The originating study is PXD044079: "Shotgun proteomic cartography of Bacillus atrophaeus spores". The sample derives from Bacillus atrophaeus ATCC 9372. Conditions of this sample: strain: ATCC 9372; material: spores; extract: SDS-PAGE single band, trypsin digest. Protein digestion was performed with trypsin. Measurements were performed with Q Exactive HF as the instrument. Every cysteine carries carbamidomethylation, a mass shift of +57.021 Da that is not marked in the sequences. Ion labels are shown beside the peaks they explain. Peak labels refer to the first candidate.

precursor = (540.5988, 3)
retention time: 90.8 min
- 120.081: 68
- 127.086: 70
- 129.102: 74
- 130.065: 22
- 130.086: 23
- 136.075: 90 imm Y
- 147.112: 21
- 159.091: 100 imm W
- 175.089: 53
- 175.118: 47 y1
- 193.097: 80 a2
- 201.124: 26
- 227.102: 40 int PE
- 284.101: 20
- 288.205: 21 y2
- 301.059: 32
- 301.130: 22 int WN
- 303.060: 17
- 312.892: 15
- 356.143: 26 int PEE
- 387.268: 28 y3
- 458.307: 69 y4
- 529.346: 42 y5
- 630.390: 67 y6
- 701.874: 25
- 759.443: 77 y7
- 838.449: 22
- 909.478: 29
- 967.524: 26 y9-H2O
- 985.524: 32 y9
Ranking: {"GYWNNPEETAAVLR": "99%"}
Modifications: none | Bond coverage: 8 of 13 | Source protein: Long-chain-fatty-acid--CoA ligase (BATR1942_12040, A0ABM5M014) | Location: 416-429 | Neutral mass: 1618.775 Da | Order taken from the database: G1-N5, P6-E7